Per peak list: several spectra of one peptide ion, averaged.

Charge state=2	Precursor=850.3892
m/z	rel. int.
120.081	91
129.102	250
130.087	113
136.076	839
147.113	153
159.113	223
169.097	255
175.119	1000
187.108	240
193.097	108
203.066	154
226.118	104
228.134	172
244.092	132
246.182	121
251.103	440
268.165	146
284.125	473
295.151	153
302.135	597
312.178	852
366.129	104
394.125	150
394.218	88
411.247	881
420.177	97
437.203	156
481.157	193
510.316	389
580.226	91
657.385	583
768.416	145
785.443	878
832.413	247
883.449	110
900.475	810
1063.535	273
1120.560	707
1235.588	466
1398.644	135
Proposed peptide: VSDYDGYN[+0.9840]QFVVHR
Confidence: very strong, 99%
Calculated monoisotopic mass: 1698.7638 Da | Bonds covered: 12 of 13 | Protein: Tol-Pal system protein TolB (tolB, P0A855) | Protein positions: 184-197 | Residues whose order the peaks leave open: V1-S2
Marked peaks:
y1: 175.12
y2: 312.18
y3: 411.25
y4: 510.32
y5: 657.39
y6: 785.44
y7: 900.48
y8: 1063.54
y9: 1120.56
y10: 1235.59
y11: 1398.64
b2: 187.11
b3: 302.14
b5: 580.23
y2-17: 295.15
y3-17: 394.22
y6-17: 768.42
y7-17: 883.45
b2-18: 169.10
b3-18: 284.13
a2: 159.11
internal SD: 203.07
internal N[+0.9840]Q: 244.09
internal SDY: 366.13
internal DYD: 394.13
internal SDYD: 481.16
imm(F): 120.08
imm(Y): 136.08

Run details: The specimen is from Escherichia coli. Fragmentation method: HCD.